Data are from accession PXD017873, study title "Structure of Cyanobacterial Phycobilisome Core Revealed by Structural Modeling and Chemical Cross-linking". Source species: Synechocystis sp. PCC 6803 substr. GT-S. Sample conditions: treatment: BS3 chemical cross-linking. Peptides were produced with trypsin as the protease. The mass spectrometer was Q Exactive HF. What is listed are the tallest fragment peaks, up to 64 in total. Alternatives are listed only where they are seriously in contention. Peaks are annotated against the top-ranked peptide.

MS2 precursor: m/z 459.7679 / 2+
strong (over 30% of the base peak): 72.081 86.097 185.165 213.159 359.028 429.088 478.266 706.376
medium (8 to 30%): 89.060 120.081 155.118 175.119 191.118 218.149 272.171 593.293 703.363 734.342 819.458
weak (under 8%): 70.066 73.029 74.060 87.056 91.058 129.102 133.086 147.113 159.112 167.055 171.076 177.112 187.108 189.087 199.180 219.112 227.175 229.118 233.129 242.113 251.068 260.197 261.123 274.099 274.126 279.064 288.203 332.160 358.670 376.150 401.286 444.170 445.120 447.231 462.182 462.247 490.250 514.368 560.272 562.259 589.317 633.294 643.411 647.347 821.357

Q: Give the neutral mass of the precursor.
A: The calculation (m/z − 1.00728) × 2 returns 917.521 Da.

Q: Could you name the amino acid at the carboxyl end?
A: K = lysine.

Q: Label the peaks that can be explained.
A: 70.066 -> Imm-P; 72.081 -> Imm-V; 86.097 -> Imm-L/I; 129.102 -> y1-H2O; 147.113 -> y1; 185.165 -> a2; 199.180 -> internal LL-CO; 213.159 -> b2; 218.149 -> y2; 227.175 -> internal LL; 229.118 -> internal LD; 233.129 -> internal PY-CO; 261.123 -> internal PY; 332.160 -> internal PYA; 376.150 -> internal DPY; 478.266 -> y4; 593.293 -> y5; 706.376 -> y6; 819.458 -> y7

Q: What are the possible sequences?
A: VLLDPYAK - firm

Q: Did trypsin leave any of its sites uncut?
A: None.

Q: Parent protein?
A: Glycogen operon protein GlgX (glgX, P72691), residues 107 to 114.

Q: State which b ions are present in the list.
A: b2.

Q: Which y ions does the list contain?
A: y1, y2, y4, y5, y6 and y7.